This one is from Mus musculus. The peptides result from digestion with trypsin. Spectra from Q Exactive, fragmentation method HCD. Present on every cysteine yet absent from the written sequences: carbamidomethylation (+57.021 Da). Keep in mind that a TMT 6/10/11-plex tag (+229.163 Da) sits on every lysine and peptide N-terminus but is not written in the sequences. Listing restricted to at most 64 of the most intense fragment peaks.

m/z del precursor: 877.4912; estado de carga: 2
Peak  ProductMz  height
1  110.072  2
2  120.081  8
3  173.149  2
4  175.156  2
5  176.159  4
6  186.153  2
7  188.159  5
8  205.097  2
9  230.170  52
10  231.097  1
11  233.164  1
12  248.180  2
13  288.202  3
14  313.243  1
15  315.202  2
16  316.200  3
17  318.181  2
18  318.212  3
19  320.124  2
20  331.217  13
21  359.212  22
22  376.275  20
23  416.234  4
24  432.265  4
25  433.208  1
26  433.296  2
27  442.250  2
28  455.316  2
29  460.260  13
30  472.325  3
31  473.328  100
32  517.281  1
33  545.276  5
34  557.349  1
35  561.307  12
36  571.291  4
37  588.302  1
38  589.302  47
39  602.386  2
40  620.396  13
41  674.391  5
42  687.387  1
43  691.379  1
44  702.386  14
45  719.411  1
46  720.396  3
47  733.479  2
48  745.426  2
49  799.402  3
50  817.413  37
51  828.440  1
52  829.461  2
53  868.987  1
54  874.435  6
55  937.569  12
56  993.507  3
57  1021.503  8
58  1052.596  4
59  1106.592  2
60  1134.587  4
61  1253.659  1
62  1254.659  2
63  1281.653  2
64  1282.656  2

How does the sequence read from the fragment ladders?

The precursor m/z of 877.4912 at charge 2+ translates to a neutral mass of 1752.968 Da.

y-ion ladder, read starting at the C-terminus, from H2O plus a proton (19.018):
y1 376.275: +357.257 = K(+229.16)
y2 473.328: +97.053 = P
y3 620.396: +147.068 = F
y4 733.479: +113.083 = L/I
y6 937.569: +204.090 = a gap that fits F + G (order open)
y7 1052.596: +115.027 = maybe D
Last y ion to whole peptide (MH+): 701.38 = an unassigned stretch

Take a proton (1.007) as the start and read the b series from the N-terminus:
b1 359.212: +358.205 = E with the terminal +229.16
b2 460.260: +101.048 = T
b3 589.302: +129.042 = E
b4 702.386: +113.084 = L/I
b5 817.413: +115.027 = maybe D
b6 874.435: +57.022 = G
b7 1021.503: +147.068 = F
b8 1134.587: +113.084 = L/I
b9 1281.653: +147.066 = F
Subtracting water and the last b ion from MH+: 454.31 = a gap that fits K(+229.16) + P (order open)

That gives ETEL<115.027>GFLFPK; these steps do not settle the rest. Leu and Ile weigh the same, so both are written L.

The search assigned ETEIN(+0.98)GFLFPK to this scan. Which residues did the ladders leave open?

Gap 115.027 -> N(+0.98) (115.027)
Its calculated mass is 1752.970 Da, and the precursor gives 1752.968.

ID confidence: secure, 99%
Fragment matches:
  120.081 imm(F)
  205.097 int(GF)
  230.170 cleaved tag
  231.097 int(TE)
  318.181 int(GFL)
  320.124 int(N(+0.98)GF)
  331.217 a1
  359.212 b1
  376.275 y1
  432.265 a2
  433.208 int(IN(+0.98)GF)
  442.250 b2-H2O
  455.316 y2-H2O
  460.260 b2
  473.328 y2
  561.307 a3
  571.291 b3-H2O
  589.302 b3
  602.386 y3-H2O
  620.396 y3
  674.391 a4
  702.386 b4
  733.479 y4
  799.402 b5-H2O
  817.413 b5
  874.435 b6
  937.569 y6
  993.507 a7
  1021.503 b7
  1052.596 y7
  1106.592 a8
  1134.587 b8
  1253.659 a9
  1254.659 a9 13C
  1281.653 b9
  1282.656 b9 13C